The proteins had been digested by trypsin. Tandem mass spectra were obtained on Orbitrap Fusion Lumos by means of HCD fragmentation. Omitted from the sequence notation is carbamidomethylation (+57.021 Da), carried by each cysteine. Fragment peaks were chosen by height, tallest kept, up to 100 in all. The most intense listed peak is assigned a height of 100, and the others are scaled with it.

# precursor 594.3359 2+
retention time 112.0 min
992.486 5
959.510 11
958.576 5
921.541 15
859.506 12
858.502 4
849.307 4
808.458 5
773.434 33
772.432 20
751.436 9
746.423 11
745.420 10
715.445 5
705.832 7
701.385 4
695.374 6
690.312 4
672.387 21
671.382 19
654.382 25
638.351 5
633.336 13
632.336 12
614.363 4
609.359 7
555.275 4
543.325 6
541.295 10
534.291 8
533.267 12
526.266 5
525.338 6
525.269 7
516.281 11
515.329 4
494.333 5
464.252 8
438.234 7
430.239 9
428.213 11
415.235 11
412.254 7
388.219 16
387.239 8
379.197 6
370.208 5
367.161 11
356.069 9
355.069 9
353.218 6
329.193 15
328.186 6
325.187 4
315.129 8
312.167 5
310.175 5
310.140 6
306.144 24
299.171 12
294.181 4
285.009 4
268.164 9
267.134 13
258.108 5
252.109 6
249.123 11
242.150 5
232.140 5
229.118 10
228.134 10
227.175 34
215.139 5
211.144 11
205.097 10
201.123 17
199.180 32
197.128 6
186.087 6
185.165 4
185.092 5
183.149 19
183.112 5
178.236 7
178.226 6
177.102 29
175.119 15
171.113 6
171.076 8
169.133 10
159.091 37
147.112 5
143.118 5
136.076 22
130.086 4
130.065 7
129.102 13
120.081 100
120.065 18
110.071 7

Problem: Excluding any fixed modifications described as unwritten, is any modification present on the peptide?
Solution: No modification to report.

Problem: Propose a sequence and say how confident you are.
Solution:
1. ILLGQEPIGFT, probability 0.99

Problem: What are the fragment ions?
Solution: 120.081 = imm(F), 227.175 = b2, 199.180 = a2, 654.382 = b6, 306.144 = y3-H2O, 120.065 = y1, 921.541 = b9, 267.134 = y2, 299.171 = internal LGQ, 428.213 = internal LGQE, 249.123 = y2-H2O, 516.281 = y5-H2O, 415.235 = internal PIGF, 751.436 = b7, 268.164 = internal PIG, 534.291 = y5, 315.129 = internal GQE, 412.254 = internal LLGQ, 525.338 = b5

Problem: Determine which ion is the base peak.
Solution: The signal at m/z 120.081 corresponds to imm(F), namely the immonium ion of phenylalanine.

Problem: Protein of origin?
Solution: Cartilage intermediate layer protein 2 (CILP2, Q8IUL8), residues 493 to 503.

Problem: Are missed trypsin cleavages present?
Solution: None were missed.